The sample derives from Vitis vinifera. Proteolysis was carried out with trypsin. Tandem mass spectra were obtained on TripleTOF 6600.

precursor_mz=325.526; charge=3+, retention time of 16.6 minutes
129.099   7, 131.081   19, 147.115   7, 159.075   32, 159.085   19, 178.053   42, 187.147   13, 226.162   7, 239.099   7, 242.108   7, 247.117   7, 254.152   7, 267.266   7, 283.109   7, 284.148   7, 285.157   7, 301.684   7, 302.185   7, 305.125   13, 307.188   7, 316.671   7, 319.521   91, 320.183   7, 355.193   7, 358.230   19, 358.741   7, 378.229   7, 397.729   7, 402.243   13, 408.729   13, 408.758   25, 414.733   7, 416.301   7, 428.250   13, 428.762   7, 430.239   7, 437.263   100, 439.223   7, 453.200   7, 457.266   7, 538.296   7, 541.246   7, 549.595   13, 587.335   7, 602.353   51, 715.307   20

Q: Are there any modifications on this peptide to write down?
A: No, nothing to report.

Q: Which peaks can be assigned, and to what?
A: y1 (147.115), y3 (416.301), y5 (602.353), y5(2+) (301.684), y6(2+) (358.230), y7(2+) (408.758), y8(2+) (437.263), b2 (159.075), b5 (430.239), b8(2+) (414.733), y8-18(2+) (428.250), y8-17(2+) (428.762), b3-18 (242.108), b4-18 (355.193), b6-18 (541.246), a2 (131.081), a5 (402.243), prec-18(3+) (319.521)

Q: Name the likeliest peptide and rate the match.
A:
- TGTLGEIRK | 99%

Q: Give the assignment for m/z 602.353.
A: The ion at m/z 602.353 is y5, corresponding to the last 5 residues (GEIRK), charge 1+.

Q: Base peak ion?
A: Ion y8(2+) is the peak at m/z 437.263: the last 8 residues (GTLGEIRK), charge 2+.

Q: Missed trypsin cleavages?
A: The peptide has 1, after R8.

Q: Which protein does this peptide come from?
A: Peroxidase (poxN1_5, A0A438CM14), residues 297 to 305; number of other genes with the same peptide: 1.